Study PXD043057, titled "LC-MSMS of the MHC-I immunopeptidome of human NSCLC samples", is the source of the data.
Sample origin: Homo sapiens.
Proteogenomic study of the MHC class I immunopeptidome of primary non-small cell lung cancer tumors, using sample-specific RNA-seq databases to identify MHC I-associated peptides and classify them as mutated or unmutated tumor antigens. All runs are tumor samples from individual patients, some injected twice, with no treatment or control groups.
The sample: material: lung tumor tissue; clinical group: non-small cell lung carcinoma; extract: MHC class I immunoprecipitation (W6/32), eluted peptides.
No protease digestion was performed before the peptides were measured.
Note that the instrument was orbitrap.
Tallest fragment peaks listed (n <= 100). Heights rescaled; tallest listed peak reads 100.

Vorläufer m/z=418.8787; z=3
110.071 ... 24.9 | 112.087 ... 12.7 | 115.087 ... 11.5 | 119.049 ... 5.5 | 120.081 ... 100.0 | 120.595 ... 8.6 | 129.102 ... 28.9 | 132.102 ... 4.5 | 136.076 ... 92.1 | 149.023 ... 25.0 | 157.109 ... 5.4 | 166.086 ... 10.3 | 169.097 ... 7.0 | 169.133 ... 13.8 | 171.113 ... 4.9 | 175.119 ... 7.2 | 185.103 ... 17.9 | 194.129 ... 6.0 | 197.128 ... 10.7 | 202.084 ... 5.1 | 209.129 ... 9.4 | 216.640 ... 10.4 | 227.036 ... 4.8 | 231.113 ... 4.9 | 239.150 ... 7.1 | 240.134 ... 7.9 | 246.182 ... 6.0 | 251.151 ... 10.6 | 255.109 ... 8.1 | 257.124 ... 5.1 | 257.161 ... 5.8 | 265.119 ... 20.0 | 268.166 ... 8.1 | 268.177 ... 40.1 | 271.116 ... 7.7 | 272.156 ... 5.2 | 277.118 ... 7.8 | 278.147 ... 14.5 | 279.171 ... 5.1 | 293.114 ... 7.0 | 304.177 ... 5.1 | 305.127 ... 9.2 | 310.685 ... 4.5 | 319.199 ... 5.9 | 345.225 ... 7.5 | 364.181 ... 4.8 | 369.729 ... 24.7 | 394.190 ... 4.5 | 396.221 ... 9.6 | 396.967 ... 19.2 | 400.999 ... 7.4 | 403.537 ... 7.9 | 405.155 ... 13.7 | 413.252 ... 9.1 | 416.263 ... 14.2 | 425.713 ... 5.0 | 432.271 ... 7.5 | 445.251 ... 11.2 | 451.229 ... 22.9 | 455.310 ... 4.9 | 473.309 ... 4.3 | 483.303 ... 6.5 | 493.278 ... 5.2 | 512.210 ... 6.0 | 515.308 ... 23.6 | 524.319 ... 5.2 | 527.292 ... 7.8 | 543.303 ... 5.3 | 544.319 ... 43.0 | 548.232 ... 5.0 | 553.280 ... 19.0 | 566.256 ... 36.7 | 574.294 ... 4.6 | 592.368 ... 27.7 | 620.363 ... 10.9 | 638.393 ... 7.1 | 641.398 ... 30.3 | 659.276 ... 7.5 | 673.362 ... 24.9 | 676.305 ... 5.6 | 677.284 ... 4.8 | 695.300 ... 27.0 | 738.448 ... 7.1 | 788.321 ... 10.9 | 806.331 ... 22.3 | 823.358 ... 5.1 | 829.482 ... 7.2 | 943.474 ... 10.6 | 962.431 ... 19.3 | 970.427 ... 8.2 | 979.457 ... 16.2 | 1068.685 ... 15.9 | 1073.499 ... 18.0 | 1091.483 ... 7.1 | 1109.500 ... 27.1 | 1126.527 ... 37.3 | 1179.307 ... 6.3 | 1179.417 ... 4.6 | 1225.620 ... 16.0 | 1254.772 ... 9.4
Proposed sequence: KRFQEDREF
Assignment confidence: 99%
Molecular formula: C55H83N17O17
Theoretical neutral mass: 1253.6153 Da
Error: -0.8 ppm
Bond coverage: 7 of 8
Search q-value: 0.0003
From protein: NEDD4-binding protein 1 (N4BP1, O75113)
Protein positions: 389-397
Organism: Homo sapiens
What each peak is: 166.086 y1 | 451.229 y3 | 566.256 y4 | 695.300 y5 | 823.358 y6 | 970.427 y7 | 1126.527 y8 | 432.271 b3 | 216.640 b3^2 | 277.118 y2-18 | 677.284 y5-18 | 806.331 y6-17 | 1109.500 y8-17 | 268.177 b2-17 | 543.303 b4-17 | 272.156 b4-17^2 | 394.190 b6-17^2 | 943.474 b7-17 | 112.087 imm(R-17) | 120.081 imm(F)